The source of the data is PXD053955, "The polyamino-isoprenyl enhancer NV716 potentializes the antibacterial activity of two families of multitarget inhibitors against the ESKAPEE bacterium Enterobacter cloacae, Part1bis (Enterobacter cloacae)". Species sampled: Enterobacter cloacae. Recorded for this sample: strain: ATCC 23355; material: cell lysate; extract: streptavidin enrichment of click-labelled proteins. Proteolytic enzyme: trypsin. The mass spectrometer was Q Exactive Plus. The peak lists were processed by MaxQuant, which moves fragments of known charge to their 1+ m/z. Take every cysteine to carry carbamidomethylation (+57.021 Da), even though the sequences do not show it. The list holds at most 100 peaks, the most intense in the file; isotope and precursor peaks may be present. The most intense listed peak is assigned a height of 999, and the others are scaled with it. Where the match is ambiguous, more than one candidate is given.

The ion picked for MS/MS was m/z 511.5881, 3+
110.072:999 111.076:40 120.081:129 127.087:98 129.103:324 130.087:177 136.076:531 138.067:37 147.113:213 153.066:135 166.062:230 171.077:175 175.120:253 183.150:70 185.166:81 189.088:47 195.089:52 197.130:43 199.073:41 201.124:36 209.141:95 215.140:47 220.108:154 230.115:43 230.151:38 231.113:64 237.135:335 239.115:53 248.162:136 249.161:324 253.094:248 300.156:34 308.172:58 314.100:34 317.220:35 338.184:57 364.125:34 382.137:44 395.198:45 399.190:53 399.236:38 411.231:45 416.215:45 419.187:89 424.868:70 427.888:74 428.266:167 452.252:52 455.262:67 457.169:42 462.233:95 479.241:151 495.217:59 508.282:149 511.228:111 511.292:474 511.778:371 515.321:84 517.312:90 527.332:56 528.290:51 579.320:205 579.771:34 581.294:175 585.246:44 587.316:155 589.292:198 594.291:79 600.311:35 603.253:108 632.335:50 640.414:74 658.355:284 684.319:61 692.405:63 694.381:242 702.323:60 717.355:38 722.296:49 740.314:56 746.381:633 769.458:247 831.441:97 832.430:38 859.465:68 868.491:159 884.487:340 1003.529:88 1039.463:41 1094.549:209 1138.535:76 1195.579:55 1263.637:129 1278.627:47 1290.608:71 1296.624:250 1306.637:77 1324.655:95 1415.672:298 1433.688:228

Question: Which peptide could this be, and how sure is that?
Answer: VHTSNYHIEGFTK
Probability: 99%

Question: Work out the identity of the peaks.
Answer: H immonium 110.072, H immonium isotope 111.076, F immonium 120.081, y1-18 129.103, y1-17 130.087, Y immonium 136.076, y1 147.113, a2 209.141, y2-18 230.151, b2 237.135, y2 248.162, IEG internal 300.156, b3 338.184, y4 452.252, y5 581.294, y10-18(2+) 589.292, b6-18 684.319, y6 694.381, b6 702.323, y7 831.441, b10 1138.535, y10 1195.579, y11-18 1278.627, y11 1296.624, y12-18 1415.672, y12 1433.688

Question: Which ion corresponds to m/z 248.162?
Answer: m/z 248.162: y2, the last 2 residues (TK), charge 1+.

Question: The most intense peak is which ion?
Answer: The signal at m/z 110.072 is annotated H immonium: the immonium ion of histidine.